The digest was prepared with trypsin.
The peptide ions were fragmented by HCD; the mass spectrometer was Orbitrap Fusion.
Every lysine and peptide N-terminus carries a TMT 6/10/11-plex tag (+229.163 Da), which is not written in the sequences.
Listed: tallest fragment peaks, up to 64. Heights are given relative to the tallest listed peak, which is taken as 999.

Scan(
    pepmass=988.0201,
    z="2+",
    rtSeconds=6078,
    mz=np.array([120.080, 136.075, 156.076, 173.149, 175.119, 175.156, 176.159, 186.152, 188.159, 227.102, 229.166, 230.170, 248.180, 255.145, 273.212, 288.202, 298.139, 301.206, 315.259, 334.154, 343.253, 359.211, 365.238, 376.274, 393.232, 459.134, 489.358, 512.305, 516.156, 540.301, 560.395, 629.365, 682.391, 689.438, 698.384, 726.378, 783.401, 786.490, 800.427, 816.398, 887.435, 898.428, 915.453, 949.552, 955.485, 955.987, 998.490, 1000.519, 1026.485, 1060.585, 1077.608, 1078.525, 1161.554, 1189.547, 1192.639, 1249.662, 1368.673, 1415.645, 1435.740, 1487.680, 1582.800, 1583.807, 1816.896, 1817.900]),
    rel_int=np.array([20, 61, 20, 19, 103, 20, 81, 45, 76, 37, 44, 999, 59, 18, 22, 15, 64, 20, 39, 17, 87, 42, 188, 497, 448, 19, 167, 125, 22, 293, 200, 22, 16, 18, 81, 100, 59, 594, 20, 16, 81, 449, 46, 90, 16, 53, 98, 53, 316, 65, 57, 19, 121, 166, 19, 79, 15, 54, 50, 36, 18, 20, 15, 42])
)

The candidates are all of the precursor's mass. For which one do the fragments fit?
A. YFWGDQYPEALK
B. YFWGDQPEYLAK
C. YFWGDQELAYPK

A

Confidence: 99%
Assigned peaks: 230.170 = whole tag | 786.490 = y5 | 376.274 = y1 | 898.428 = b5 | 393.232 = b1 | 1026.485 = b6 | 540.301 = b2 | 560.395 = y3 | 365.238 = a1 | 489.358 = y2 | 1189.547 = b7 | 512.305 = a2 | 1161.554 = a7 | 726.378 = b3 | 998.490 = a6 | 949.552 = y6 | 698.384 = a3 | 1249.662 = y9 | 1060.585 = y7-NH3 | 298.139 = internal PEA | 136.075 = immonium Y | 783.401 = b4 | 1077.608 = y7 | 1415.645 = b9 | 1435.740 = y10 | 227.102 = internal PE | 120.080 = immonium F | 1583.807 = y11 isotope | 1192.639 = y8 | 1582.800 = y11 | 689.438 = y4 | 334.154 = internal FW